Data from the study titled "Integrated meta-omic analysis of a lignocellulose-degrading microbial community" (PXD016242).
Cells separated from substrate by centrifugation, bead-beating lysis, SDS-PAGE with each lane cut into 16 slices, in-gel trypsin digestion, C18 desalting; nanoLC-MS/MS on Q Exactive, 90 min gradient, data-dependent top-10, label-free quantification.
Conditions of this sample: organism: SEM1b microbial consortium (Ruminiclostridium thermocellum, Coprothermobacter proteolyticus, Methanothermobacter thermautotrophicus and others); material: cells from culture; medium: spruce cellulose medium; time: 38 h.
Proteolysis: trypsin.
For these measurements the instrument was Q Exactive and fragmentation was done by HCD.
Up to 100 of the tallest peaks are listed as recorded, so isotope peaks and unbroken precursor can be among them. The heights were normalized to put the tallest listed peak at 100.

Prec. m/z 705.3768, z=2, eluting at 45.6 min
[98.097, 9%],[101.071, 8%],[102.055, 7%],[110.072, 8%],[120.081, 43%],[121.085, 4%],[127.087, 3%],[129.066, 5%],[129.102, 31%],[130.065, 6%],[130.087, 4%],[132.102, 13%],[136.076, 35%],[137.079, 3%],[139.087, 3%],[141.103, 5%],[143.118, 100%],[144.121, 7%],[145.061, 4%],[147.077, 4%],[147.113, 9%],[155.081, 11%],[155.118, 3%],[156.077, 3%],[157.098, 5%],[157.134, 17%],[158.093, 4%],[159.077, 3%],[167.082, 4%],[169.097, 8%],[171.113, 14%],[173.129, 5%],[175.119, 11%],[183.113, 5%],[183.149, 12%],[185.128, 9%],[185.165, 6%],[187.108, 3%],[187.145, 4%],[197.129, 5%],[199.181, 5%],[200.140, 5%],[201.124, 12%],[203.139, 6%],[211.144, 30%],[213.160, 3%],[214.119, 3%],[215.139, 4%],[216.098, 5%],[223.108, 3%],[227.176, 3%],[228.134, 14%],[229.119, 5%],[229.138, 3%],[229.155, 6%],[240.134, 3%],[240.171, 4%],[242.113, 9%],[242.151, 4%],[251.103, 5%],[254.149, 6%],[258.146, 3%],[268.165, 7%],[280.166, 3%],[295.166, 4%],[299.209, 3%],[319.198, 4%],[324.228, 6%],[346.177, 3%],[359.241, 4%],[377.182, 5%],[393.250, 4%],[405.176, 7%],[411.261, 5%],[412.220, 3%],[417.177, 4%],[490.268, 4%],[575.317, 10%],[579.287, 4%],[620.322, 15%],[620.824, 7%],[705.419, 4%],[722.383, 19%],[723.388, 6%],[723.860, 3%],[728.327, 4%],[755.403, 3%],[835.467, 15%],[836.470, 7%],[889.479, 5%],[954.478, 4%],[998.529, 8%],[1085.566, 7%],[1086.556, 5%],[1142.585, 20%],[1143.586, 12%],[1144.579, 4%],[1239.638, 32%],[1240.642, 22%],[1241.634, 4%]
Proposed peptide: [Carbamidomethyl]-LPGSYLFSEIAR
Conf.: fairly confident
Modifications: carbamidomethylation on the N-terminus | Theoretical neutral mass: 1408.7351 Da | Explained intensity: 58% | Bond coverage: 9 of 11 | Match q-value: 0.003 | Protein: LL-diaminopimelate aminotransferase (dapL, A3DK17) | Location: 11-22 | Taxon: Acetivibrio thermocellus
Ion assignments: 102.055: immonium E, 120.081: immonium F, 121.085: immonium F M+1, 127.087: PG-CO internal, 136.076: immonium Y, 137.079: immonium Y M+1, 143.118: a1, 144.121: a1 M+1, 145.061: GS internal, 155.081: PG internal, 157.134: IA-CO internal, 158.093: y1-NH3, 171.113: b1, 175.119: y1, 185.128: IA internal, 223.108: SY-CO internal, 240.171: a2, 242.113: PGS internal, 251.103: SY internal, 268.165: b2, 359.241: y3, 405.176: PGSY internal, 412.220: b4, 575.317: y5, 620.322: y11++, 620.824: y11++ M+1, 722.383: y6, 723.388: y6 M+1, 835.467: y7, 836.470: y7 M+1, 998.529: y8, 1085.566: y9, 1142.585: y10, 1143.586: y10 M+1, 1144.579: y10 M+2, 1239.638: y11, 1240.642: y11 M+1, 1241.634: y11 M+2